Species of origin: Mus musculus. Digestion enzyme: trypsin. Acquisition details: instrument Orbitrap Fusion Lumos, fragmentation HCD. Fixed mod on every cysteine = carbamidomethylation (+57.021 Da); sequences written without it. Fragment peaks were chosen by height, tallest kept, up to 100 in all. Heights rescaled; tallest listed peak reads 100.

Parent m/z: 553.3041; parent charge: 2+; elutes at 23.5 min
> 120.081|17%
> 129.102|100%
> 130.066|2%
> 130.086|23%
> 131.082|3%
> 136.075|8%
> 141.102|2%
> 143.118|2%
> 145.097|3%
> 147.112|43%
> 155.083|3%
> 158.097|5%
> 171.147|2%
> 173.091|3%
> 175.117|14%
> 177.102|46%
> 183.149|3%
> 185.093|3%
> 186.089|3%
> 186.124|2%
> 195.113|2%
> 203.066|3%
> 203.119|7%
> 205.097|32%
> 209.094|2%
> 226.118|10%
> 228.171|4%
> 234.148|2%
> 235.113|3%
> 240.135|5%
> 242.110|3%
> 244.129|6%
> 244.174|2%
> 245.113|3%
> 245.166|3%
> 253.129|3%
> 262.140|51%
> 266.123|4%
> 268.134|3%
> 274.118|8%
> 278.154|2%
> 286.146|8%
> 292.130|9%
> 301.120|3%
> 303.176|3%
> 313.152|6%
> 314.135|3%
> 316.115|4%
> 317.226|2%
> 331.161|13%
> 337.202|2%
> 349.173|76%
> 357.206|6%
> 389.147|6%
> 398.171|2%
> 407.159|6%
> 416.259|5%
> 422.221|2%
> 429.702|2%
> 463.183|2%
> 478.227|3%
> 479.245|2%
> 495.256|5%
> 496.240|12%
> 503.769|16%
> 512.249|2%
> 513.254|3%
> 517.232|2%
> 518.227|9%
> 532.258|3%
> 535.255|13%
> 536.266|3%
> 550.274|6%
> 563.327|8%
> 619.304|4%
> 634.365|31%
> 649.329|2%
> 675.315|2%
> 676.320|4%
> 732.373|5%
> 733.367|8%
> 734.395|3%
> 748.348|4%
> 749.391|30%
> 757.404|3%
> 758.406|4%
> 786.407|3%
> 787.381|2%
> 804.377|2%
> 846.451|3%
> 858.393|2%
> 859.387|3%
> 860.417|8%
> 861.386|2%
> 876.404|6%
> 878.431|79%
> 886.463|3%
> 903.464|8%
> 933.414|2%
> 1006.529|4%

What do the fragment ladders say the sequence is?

The precursor m/z of 553.3041 at charge 2+ translates to a neutral mass of 1104.594 Da.

Reading from the C-terminal end, the y series starts at water plus a proton (19.018):
y1 175.117: +156.099 = R
y2 303.176: +128.059 = Q
y3 416.259: +113.083 = L/I
y4 563.327: +147.068 = F
y5 634.365: +71.038 = A
y6 749.391: +115.026 = D
y7 878.431: +129.040 = E
y8 1006.529: +128.098 = K
MH+ minus the last y ion: 99.07 = V

Matched peptide: VKEDAFLQR. Calculated mass: 1104.593 Da. Caveat: nothing in these steps tells L from I.

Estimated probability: 0.99
Peak annotations:
120.081	imm(F)
175.117	y(1)
228.171	b(2)
286.146	y(2)-NH3
303.176	y(2)
316.115	internal EDA
416.259	y(3)
463.183	internal EDAF
495.256	y(8)-NH3++
503.769	y(8)++
563.327	y(4)
634.365	y(5)
732.373	y(6)-NH3
749.391	y(6)
786.407	b(7)-NH3
860.417	y(7)-H2O
878.431	y(7)
1006.529	y(8)